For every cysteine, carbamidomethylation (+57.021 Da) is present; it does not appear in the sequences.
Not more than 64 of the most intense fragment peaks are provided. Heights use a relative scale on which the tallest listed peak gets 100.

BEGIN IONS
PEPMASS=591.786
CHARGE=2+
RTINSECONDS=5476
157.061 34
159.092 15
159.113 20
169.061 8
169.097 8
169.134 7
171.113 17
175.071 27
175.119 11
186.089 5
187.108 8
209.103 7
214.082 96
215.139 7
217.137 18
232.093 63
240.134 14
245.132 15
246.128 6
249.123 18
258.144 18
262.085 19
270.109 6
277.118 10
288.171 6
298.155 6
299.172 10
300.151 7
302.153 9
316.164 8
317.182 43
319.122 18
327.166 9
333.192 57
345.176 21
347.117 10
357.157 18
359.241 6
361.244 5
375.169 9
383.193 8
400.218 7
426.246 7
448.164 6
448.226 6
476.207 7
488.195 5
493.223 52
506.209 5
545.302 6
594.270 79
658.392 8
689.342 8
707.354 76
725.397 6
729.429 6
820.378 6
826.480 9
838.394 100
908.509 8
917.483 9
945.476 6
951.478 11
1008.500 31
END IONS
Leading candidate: SSGLMLTCWK (confidence 0.99)
Modifications: only the fixed ones
Theoretical neutral mass: 1181.5573 Da
Intensity explained: 79%
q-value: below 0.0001
Source protein: Thiamine pyrimidine synthase (SPO1788, Q5LSI0)
Precursor neutral mass: 1181.557 Da
Peak labels:
157.061	b(2)-H2O
159.092	imm(W)
171.113	internal GL
175.071	b(2)
214.082	b(3)-H2O
215.139	internal LT
217.137	internal LM-CO
232.093	b(3)
240.134	internal SGL-H2O
245.132	internal LM
258.144	internal SGL
262.085	internal TC
302.153	internal GLM
316.164	y(2)-NH3
317.182	a(4)
319.122	internal CW-CO
327.166	b(4)-H2O
333.192	y(2)
345.176	b(4)
347.117	internal CW
357.157	internal LTC-H2O
375.169	internal LTC
448.164	internal TCW
493.223	y(3)
506.209	internal MLTC
594.270	y(4)
689.342	y(5)-H2O
707.354	y(5)
820.378	y(6)-H2O
838.394	y(6)
951.478	y(7)
1008.500	y(8)

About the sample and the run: Species listed for the study: Alteromonas macleodii and Ruegeria pomeroyi DSS-3. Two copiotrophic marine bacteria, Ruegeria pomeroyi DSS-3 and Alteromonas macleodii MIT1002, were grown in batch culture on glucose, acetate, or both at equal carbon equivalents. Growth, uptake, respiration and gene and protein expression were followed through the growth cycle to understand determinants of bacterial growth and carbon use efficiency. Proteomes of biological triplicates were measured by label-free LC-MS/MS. Conditions of this sample: strain: DSS-3; material: cells; medium: glucose + acetate. Cleavage enzyme: trypsin. The experiment used Orbitrap Fusion as its mass spectrometer.